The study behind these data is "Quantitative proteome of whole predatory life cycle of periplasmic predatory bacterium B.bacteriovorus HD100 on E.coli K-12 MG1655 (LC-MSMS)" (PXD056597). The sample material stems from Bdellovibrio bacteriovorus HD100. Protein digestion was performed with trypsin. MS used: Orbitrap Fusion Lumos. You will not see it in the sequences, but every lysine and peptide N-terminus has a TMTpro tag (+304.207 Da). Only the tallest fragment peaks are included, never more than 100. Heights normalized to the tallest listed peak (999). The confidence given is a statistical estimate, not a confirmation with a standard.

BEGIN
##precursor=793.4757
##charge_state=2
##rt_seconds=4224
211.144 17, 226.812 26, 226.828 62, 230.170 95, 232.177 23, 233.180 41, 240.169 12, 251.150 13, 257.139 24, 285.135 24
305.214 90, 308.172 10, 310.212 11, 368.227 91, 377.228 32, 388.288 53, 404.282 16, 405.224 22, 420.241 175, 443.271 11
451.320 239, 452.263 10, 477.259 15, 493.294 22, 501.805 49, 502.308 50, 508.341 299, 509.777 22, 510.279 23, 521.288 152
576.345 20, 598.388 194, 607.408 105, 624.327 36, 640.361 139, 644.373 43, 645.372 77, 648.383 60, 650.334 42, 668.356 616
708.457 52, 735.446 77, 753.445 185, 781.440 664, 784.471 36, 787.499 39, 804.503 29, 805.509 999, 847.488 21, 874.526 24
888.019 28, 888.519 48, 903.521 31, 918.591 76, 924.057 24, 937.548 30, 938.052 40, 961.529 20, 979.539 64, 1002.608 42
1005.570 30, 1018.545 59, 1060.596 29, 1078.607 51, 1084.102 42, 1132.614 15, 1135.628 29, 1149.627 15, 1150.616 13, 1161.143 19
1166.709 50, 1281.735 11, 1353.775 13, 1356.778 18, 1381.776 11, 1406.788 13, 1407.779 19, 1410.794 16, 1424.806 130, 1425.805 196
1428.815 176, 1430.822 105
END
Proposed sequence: DTFIPTVGK
Certainty: very high
Other possibilities: none close
Formula: C61[13C]14H122N12[15N]4O20
Calculated monoisotopic mass: 1584.9372 Da
Intensity explained: 62%
Backbone bonds with an ion: 8 of 8
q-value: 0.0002
What each peak is:
451.32: y1 +K
508.34: y2 +G
607.41: y3 +V
708.46: y4 +T
805.51: y5 +P
918.59: y6 +I
1166.71: y8 +TF
420.24: b1 +D
521.29: b2 +T
668.36: b3 +F
781.44: b4 +I
979.54: b6 +PT
1078.61: b7 +V
1135.63: b8 +G
787.50: y5-H2O
961.53: b6-H2O
1060.60: b7-H2O
493.29: a2
640.36: a3
753.45: a4
784.47: precursor-H2O^2+
211.14: internal IP
305.21: cleaved tag
Probably co-isolated: VLRDDDNKPLVYEPGLHFK [z=4] - y2 598.39, y3 735.45, b5 903.52, y6 1002.61, b6 1018.55